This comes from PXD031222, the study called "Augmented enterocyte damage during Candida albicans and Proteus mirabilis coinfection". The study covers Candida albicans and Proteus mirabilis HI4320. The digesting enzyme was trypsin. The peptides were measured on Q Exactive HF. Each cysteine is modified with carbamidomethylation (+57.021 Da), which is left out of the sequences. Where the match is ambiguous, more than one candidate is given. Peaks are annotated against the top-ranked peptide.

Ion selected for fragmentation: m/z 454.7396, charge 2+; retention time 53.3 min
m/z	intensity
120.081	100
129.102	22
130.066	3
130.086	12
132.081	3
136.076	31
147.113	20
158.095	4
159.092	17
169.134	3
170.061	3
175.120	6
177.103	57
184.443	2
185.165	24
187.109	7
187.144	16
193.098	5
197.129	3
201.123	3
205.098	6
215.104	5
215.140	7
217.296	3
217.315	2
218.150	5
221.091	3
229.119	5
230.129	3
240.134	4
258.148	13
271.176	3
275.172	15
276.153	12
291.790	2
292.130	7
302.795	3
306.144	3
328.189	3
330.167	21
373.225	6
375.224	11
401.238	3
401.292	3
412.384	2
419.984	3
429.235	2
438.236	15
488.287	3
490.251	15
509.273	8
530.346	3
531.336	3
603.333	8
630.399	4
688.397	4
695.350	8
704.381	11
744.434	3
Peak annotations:
| m/z | ion |
|---|---|
| 147.113 | y1 |
| 276.153 | y2 |
| 375.224 | y3 |
| 490.251 | y4 |
| 603.333 | y5 |
| 704.381 | y6 |
| 205.098 | b2 |
| 306.144 | b3 |
| 129.102 | y1-18 |
| 130.086 | y1-17 |
| 258.148 | y2-18 |
| 177.103 | a2 |
| 187.109 | internal DV-28 |
| 187.144 | internal TL-28 |
| 197.129 | internal TL-18 |
| 201.123 | internal LD-28 |
| 215.104 | internal DV |
| 215.140 | internal TL |
| 229.119 | internal LD |
| 328.189 | internal LDV |
| 330.167 | internal TLD |
| 429.235 | internal TLDV |
| 120.081 | imm(F) |
Best match: GFTLDVEK (99%)
Modified residues: none; Chemical formula: C41H65N9O14; Error: -0.5 ppm; Bonds covered: 6 of 7; Protein: Serine--tRNA ligase (serS, B4EV93); Species: Proteus mirabilis; Precursor neutral mass: 907.465 Da; Order not fixed by the main ion series: G1-F2
Probable co-eluting peptide: VIWAYGAK, charge 2, m/z 454.26; its peaks: y2 218.150, y3 275.172, y4 438.236, y5 509.273, y6 695.350